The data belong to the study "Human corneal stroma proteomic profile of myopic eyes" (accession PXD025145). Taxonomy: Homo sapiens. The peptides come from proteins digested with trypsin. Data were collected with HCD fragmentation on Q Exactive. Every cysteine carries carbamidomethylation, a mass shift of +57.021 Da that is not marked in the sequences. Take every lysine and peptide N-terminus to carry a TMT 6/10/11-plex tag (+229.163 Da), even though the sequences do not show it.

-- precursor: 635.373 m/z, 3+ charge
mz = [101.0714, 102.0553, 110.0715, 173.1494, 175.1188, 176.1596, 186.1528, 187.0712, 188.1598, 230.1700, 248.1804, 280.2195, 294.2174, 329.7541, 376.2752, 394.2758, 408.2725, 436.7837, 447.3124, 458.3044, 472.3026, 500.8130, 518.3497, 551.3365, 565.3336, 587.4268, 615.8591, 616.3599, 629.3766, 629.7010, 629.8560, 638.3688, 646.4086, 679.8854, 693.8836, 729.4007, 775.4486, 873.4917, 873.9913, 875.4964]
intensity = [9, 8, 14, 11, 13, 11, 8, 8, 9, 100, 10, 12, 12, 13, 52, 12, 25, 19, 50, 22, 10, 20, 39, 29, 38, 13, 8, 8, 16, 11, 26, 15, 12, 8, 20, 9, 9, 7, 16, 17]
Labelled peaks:
* 101.0714 = immonium Q
* 102.0553 = immonium E
* 187.0712 = internal EG
* 230.1700 = intact tag
* 294.2174 = b1^2
* 376.2752 = y1
* 408.2725 = b3^2
* 436.7837 = b4^2
* 447.3124 = y2
* 472.3026 = b5^2
* 500.8130 = b6^2
* 518.3497 = y3
* 565.3336 = b7^2
* 587.4268 = b1
* 629.7010 = precursor-NH3^3
* 629.8560 = b8^2
* 646.4086 = y4
* 693.8836 = b9^2
* 729.4007 = b10^2
* 775.4486 = y5
Sequences that fit:
1. KVEGAGEEQAAK, probability 0.99
Modifications: only the fixed ones
Formula: C74[13C]12H145N18[15N]3O26
Calculated monoisotopic mass: 1903.0983 Da
Cleavages seen: 10 of 11
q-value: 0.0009
Protein match: Neurofilament light polypeptide (NEFL, P07196)
Protein's organism: Homo sapiens
Stretches of unproven order: V2-E3